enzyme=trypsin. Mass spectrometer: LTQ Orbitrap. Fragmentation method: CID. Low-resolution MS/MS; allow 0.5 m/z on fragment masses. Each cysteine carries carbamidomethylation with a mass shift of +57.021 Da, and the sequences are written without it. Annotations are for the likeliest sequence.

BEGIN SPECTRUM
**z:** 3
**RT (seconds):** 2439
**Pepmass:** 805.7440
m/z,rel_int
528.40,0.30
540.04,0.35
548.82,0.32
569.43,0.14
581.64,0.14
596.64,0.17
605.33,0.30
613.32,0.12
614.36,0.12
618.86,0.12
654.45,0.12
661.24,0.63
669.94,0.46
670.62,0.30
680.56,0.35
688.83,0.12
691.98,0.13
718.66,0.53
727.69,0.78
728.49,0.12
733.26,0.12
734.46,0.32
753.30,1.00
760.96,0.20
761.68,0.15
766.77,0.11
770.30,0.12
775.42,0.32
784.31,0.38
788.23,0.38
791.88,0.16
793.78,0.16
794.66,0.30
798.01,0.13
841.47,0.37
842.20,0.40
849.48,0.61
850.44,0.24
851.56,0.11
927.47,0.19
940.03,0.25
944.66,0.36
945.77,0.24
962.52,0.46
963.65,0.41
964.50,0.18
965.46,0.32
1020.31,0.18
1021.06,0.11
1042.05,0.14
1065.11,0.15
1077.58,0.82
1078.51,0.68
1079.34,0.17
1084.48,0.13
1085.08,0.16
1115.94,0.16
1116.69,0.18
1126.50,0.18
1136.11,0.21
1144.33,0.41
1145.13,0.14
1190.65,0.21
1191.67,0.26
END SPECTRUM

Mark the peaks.
y5 = 605.33 | y6 +E = 734.46 | y7 +D = 849.48 | y8 +I = 962.52 | y9 +D = 1077.58 | y10 +L = 1190.65 | y13^2 +SDE = 761.68 | y17^2 = 944.66 | y19^2 +IK = 1065.11 | y20^2 +T = 1115.94 | y21^2 +G = 1144.33 | b5 = 528.40 | b11^2 = 548.82 | b12^2 +E = 613.32 | b13^2 +L = 669.94 | b14^2 +D = 727.69 | b15^2 +I = 784.31 | b16^2 +D = 841.47 | b19^2 +EDL = 1020.31 | b19^3 = 680.56 | y7 13C = 850.44 | y9 13C = 1078.51

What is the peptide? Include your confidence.
1. KGTIKPPTASDELDIDEDLETK (99%)

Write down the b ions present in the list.
b5, b11, b12, b13, b14, b15, b16 and b19.

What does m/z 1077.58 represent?
You are looking at y9 at m/z 1077.58, which corresponds to the last 9 residues (DIDEDLETK), charge 1+.

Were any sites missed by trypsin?
Missed cleavage count: 1; located after K1.